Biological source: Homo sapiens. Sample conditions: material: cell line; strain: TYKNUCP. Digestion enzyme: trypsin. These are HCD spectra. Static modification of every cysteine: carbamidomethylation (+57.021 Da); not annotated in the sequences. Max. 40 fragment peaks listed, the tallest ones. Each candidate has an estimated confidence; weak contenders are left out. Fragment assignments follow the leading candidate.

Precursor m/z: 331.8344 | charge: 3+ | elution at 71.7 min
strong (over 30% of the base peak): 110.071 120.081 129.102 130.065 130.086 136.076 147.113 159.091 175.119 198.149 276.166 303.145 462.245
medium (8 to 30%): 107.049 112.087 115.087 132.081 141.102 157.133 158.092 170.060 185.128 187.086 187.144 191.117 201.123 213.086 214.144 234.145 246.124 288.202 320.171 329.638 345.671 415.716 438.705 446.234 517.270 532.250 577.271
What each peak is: 112.09 is imm. R-NH3; 136.08 is imm. Y; 158.09 is y1-NH3; 159.09 is imm. W; 175.12 is y1; 276.17 is y2; 303.15 is b2-NH3; 320.17 is b2; 415.72 is y6(2+); 462.25 is y3; 532.25 is b4; 577.27 is y4
Call: YRPDWTR (near certain)
Matched intensity: 39% | Bonds covered: 6 of 6 | Protein match: DNA repair protein XRCC1 (XRCC1, P18887) | Location: 349-355 | Species: Homo sapiens